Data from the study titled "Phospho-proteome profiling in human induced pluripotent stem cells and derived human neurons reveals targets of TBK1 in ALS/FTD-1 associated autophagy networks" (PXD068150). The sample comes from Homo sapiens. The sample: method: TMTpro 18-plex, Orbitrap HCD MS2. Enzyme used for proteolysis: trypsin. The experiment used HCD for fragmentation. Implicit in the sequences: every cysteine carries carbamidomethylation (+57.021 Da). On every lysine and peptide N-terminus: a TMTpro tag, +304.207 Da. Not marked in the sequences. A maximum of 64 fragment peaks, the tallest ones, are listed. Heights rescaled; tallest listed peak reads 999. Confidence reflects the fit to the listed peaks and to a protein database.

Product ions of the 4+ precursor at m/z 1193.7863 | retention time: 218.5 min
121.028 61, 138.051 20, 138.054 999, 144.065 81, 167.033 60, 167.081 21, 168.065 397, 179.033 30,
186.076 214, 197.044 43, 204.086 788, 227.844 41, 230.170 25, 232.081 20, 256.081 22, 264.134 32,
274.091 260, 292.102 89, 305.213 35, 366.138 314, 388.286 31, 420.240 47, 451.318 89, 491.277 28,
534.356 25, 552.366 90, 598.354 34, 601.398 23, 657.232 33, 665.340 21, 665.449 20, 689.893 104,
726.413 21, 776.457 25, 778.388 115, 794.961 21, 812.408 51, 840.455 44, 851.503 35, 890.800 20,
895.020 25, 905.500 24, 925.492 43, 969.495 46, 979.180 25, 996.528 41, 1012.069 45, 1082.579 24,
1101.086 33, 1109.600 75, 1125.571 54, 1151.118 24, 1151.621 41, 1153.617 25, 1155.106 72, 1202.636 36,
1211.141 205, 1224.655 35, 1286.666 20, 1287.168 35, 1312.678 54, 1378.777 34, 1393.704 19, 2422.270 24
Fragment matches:
138.05 → oxonium HexNAc fragment
204.09 → oxonium HexNAc
168.07 → oxonium HexNAc-2H2O
366.14 → oxonium HexHexNAc
274.09 → oxonium NeuAc-H2O
186.08 → oxonium HexNAc-H2O
1211.14 → Y1^2
778.39 → Y5^4
552.37 → y2
292.10 → oxonium NeuAc
451.32 → y1
144.07 → oxonium HexNAc fragment
1109.60 → Y0^2
1312.68 → Y2^2
1125.57 → b8
812.41 → b5
420.24 → b1
925.49 → b6
996.53 → b7
305.21 → tag ion
657.23 → oxonium HexHexNAcNeuAc
491.28 → b2
534.36 → y2-18
665.34 → b4
665.45 → y3
1393.70 → Y3^2
Candidate: DASSFLAEWQNITK, glycosylated (about 2554 Da of glycan, composition uncertain)
Certainty: 90%
Close rivals: none found
Precursor neutral mass: 4771.116 Da